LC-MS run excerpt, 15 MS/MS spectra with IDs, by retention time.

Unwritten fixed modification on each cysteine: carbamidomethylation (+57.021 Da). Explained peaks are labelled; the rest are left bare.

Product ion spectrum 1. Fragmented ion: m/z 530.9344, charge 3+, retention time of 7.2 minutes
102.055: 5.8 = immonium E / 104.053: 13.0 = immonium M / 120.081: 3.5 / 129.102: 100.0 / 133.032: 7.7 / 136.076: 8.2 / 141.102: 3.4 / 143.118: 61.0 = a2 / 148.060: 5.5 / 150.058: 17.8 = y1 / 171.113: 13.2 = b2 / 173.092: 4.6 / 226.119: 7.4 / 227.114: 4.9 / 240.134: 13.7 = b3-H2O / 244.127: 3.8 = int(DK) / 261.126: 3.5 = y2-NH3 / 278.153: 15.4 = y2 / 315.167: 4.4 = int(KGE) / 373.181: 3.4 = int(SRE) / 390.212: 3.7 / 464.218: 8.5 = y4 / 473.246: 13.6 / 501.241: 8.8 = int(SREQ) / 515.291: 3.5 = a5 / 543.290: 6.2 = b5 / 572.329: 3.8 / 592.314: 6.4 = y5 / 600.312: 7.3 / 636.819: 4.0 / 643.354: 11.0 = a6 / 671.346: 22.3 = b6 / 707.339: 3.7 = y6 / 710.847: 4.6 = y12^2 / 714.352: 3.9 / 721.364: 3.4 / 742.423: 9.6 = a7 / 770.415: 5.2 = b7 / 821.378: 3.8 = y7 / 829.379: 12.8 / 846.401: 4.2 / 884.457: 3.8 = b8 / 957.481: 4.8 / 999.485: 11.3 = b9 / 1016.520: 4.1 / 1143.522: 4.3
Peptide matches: {"AVSREQVNDKGEKM": "99%"}

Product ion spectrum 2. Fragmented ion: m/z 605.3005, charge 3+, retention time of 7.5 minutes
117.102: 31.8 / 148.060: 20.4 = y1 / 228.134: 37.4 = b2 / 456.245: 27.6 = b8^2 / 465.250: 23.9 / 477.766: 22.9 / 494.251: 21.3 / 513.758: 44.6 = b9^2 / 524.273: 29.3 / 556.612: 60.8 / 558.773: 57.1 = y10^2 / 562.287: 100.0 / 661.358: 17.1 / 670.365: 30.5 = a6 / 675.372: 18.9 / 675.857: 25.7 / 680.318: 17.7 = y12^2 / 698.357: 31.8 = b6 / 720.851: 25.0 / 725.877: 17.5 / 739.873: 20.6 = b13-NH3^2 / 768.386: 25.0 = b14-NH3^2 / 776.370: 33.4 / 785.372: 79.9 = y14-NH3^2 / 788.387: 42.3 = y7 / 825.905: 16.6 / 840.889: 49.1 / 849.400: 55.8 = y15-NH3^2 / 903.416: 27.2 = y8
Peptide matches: {"VQARNEGRDLAREGNE": "90%"}

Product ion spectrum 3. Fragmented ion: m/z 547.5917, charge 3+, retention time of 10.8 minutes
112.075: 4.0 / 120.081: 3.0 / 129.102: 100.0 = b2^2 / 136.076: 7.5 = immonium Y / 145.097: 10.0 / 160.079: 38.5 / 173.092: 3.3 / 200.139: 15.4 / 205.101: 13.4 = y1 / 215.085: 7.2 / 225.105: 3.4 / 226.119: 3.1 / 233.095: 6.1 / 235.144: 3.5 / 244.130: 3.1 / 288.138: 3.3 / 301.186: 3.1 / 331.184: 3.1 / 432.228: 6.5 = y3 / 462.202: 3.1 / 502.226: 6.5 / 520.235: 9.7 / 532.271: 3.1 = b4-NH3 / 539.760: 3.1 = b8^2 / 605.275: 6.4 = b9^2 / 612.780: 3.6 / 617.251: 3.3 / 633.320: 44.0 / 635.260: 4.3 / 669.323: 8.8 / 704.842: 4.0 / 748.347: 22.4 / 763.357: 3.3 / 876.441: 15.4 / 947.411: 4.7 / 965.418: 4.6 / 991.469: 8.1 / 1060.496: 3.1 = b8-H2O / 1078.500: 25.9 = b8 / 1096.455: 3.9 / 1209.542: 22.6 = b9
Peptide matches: {"KKYEDREEMINW": "85%"}

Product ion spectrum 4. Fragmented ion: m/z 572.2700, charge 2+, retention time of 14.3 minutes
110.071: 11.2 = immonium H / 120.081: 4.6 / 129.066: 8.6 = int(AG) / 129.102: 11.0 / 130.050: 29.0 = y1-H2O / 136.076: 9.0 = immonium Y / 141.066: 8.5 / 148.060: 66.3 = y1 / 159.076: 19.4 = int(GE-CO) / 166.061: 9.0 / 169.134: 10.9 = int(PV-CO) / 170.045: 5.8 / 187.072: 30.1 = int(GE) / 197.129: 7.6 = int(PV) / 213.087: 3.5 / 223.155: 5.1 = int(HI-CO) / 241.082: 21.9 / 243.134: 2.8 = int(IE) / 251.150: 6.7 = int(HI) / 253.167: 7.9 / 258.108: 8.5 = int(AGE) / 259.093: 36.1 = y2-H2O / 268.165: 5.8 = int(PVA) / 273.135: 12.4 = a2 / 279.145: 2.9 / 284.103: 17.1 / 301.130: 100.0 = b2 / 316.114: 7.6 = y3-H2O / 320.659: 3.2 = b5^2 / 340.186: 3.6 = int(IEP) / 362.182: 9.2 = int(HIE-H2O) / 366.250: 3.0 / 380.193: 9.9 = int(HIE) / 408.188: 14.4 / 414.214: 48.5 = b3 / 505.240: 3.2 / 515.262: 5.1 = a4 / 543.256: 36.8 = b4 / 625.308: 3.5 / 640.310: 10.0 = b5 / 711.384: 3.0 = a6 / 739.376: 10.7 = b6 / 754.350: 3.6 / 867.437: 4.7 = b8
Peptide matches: {"YHIEPVAGEE": "99%"}

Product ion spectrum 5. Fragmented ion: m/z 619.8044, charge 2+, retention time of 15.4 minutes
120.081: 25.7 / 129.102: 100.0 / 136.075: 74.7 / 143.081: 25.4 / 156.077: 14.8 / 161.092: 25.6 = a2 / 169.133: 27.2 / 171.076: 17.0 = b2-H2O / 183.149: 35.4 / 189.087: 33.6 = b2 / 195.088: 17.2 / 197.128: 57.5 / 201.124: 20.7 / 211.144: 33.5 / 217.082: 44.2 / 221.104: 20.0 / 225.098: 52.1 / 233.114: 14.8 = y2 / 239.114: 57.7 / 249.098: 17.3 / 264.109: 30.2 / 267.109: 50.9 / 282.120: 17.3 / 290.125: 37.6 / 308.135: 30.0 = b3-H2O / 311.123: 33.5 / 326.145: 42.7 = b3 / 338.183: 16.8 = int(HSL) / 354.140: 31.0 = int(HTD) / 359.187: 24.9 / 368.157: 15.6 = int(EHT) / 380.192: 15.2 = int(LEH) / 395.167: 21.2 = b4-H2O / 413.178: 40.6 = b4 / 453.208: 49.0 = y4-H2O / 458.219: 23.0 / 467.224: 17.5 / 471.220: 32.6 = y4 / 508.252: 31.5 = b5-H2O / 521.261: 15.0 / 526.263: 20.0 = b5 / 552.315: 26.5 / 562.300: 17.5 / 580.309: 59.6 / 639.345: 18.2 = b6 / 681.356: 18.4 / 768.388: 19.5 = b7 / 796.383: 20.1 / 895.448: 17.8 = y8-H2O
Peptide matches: {"STHSLLEHTDV": "99%"}

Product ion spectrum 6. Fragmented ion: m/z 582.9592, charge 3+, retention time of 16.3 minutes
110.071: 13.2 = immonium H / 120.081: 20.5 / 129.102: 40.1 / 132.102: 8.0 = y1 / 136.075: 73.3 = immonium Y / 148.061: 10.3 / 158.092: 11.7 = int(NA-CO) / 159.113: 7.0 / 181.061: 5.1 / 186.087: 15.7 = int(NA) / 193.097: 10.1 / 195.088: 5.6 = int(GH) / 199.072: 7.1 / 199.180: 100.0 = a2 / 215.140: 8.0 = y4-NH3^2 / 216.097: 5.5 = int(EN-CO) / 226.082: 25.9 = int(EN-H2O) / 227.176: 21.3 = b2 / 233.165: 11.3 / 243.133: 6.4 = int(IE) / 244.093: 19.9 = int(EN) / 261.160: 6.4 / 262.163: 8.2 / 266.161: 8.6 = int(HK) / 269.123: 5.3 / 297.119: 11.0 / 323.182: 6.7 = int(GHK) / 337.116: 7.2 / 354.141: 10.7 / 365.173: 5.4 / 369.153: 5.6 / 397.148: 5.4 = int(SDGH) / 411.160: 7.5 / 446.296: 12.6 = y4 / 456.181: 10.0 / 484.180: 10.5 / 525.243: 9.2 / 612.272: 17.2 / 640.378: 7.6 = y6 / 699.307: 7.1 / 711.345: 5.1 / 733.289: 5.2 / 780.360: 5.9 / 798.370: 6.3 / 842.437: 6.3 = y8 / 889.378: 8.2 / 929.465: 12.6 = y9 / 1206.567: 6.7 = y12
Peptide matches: {"LIENAGGYSSDGHKSVL": "90%"}

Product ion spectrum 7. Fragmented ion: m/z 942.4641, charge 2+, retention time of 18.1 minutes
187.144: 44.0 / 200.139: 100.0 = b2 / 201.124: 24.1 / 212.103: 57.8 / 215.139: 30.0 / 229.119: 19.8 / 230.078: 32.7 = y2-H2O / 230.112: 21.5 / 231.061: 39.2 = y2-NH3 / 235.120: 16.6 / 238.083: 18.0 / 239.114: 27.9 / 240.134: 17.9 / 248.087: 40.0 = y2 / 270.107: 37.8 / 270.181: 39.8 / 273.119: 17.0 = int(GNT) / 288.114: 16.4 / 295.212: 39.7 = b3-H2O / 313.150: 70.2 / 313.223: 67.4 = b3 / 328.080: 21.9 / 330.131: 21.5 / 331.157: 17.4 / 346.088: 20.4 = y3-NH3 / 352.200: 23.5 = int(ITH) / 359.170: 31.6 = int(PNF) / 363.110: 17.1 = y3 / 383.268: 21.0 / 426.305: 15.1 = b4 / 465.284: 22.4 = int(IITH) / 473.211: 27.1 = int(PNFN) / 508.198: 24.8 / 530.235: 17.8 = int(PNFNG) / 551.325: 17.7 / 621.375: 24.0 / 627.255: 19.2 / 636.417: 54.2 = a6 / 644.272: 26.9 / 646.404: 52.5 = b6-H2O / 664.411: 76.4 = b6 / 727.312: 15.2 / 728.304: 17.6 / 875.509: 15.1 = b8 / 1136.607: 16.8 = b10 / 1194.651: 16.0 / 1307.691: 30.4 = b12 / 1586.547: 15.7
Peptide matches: {"AKIITHPNFNGNTLDND": "99%"}

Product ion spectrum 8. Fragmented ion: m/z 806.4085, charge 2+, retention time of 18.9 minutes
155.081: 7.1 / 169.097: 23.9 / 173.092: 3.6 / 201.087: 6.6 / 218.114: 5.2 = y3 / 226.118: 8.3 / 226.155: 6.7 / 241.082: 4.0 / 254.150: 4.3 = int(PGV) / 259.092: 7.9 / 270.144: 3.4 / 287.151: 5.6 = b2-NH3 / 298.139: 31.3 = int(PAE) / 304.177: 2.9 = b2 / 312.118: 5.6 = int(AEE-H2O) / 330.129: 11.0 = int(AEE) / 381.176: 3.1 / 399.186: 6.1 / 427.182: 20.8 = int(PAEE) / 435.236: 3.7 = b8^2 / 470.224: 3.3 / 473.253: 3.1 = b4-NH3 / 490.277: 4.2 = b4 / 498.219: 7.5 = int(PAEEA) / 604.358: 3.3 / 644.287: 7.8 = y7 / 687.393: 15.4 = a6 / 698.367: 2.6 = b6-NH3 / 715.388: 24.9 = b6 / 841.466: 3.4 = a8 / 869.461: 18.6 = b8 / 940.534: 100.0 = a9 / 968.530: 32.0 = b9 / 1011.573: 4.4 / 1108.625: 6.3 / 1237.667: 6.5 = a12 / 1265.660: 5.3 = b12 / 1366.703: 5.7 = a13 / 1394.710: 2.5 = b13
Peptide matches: {"FRVSPQPGVPAEEAGA": "90%"}

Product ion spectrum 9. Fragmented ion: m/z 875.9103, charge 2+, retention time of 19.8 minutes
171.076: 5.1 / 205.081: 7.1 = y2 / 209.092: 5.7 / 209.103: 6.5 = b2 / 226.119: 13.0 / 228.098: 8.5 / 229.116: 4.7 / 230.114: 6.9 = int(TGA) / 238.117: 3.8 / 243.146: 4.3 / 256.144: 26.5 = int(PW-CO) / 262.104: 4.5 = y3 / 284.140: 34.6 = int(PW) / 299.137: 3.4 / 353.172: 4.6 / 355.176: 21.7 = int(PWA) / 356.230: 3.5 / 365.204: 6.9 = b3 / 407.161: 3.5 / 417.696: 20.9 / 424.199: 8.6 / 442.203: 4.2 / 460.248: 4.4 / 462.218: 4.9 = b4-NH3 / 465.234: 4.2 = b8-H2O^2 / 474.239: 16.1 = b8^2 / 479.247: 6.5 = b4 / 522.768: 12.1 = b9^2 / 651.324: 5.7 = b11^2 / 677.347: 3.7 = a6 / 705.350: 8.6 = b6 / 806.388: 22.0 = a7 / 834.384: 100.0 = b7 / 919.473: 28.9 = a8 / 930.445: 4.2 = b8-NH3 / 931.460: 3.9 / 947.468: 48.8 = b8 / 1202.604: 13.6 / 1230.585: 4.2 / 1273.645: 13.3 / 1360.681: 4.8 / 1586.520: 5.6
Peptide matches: {"AHRNPEEIPWASTGAD": "99%"}

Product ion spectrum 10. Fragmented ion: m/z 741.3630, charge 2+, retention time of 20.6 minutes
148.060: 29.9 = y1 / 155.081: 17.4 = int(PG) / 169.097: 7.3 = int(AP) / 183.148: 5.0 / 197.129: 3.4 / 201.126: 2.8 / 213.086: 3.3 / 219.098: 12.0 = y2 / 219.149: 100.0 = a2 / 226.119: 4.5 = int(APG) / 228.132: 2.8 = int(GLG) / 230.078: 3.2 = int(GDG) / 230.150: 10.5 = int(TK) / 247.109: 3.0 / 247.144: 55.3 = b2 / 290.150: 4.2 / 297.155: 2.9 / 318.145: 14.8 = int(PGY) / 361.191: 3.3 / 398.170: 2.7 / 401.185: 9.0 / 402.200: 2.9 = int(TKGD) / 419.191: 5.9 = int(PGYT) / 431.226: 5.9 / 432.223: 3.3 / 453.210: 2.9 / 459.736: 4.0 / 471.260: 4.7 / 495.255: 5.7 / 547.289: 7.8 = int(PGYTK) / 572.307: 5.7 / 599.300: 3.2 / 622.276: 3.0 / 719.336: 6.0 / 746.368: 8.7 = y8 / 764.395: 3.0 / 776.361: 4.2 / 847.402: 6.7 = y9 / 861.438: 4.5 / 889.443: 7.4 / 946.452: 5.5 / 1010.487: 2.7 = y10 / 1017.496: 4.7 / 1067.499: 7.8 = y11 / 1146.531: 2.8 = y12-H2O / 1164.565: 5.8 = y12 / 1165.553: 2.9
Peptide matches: {"FVAPGYTKGDGLGAE": "99%"}

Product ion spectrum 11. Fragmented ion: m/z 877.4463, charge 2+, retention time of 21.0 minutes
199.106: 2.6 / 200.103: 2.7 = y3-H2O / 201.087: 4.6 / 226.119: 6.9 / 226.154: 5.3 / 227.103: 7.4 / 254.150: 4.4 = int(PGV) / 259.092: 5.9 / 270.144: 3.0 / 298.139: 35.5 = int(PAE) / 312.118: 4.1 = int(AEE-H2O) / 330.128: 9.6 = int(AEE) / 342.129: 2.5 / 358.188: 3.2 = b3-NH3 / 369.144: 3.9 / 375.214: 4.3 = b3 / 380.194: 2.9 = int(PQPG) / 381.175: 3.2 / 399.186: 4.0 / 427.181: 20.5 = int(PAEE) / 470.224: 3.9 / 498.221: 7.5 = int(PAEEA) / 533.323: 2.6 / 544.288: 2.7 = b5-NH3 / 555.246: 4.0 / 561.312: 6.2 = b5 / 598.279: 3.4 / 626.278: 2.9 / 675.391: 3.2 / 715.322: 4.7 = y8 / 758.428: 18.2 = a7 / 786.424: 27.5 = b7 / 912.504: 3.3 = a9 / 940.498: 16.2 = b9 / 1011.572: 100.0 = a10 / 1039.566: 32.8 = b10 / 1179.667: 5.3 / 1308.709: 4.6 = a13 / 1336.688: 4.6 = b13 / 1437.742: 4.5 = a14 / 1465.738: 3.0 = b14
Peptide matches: {"AFRVSPQPGVPAEEAGAA": "90%"}

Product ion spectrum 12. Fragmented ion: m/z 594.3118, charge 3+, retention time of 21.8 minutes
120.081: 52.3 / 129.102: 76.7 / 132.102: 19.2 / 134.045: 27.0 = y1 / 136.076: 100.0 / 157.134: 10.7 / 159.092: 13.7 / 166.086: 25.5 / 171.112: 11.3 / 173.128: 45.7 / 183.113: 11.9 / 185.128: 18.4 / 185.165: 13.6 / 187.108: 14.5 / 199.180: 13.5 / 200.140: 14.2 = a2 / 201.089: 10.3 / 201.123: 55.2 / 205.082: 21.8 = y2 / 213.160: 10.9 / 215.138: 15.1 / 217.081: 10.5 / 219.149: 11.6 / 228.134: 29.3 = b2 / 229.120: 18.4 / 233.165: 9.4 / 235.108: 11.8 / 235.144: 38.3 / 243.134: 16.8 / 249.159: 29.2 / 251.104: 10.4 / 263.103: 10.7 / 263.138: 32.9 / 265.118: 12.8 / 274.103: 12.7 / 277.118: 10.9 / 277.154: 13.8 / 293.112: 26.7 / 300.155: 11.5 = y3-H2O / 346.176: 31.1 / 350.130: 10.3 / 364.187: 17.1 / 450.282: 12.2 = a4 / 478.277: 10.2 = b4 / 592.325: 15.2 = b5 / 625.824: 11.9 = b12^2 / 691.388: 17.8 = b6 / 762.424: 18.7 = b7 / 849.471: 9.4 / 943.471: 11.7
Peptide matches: {"LNLHNVASKTGDVNLAD": "99%"}

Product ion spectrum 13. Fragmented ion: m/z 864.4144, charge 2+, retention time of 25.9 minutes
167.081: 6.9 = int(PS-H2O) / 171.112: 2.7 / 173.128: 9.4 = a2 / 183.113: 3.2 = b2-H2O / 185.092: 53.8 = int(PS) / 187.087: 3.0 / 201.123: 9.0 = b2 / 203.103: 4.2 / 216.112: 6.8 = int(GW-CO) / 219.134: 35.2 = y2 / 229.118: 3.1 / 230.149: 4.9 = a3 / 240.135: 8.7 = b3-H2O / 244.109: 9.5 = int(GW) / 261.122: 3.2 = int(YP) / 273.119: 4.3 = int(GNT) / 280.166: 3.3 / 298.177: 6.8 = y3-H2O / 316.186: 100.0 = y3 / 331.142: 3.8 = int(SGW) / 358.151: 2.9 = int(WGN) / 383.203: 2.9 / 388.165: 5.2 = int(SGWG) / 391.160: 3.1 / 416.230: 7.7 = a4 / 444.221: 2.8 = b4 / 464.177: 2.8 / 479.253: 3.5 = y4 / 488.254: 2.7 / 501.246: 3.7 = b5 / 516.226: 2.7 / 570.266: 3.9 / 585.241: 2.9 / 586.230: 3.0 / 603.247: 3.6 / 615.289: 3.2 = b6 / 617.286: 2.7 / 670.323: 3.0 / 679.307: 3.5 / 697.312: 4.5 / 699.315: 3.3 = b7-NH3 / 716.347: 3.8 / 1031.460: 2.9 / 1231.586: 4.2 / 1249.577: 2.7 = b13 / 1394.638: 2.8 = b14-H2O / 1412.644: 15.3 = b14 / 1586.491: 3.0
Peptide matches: {"ISGWGNTKSSGSSYPSL": "99%"}

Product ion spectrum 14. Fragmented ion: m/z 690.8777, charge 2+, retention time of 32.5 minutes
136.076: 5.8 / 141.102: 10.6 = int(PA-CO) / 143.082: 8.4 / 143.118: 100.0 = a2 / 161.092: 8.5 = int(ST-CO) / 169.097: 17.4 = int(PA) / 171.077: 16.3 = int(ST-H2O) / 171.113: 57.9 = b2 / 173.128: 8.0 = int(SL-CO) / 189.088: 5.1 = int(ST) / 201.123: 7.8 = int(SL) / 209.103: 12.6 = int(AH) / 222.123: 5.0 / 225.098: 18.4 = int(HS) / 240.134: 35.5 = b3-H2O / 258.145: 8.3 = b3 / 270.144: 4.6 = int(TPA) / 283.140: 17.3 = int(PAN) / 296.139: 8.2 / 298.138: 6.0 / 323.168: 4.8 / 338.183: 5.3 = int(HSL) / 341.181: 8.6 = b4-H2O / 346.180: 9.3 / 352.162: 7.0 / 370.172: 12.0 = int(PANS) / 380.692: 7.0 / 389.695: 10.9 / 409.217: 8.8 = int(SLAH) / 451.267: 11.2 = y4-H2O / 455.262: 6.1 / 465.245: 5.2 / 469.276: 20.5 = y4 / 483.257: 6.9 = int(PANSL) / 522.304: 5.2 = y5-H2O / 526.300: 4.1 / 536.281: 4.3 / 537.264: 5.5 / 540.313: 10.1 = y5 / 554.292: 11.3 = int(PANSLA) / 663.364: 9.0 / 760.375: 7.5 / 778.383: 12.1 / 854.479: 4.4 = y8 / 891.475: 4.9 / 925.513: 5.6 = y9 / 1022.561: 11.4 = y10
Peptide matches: {"AVSTPANSLAHSLL": "99%"}

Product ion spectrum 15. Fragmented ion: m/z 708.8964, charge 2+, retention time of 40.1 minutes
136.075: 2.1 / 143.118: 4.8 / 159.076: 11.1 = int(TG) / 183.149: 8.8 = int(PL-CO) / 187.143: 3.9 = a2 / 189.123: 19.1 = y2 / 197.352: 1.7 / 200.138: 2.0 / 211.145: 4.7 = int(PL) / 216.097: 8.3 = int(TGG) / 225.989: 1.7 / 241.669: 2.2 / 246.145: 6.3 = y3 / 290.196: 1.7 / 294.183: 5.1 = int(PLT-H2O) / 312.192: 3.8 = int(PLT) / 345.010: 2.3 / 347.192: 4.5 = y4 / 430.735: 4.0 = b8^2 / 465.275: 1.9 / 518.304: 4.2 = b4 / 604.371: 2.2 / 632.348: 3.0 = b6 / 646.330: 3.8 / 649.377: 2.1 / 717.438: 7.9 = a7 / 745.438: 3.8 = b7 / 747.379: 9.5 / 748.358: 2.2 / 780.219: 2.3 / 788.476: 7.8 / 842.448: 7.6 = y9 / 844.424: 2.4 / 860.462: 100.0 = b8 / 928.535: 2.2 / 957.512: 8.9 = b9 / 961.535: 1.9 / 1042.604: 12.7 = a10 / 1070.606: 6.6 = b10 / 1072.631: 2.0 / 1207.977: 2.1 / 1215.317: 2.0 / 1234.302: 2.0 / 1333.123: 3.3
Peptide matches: {"LTFRGGLDPLTGGL": "99%"}

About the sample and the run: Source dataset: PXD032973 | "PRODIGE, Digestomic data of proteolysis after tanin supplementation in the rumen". The sample was obtained from Medicago x varia. The study examines how tannin supplementation affects the fate of dietary alfalfa protein along the ruminant digestive tract, using a dynamic in vitro digester under controlled conditions. Peptides and proteins released during digestion were identified by high-resolution LC-MS/MS with label-free quantitation. The analysis was done without digesting the sample with a protease.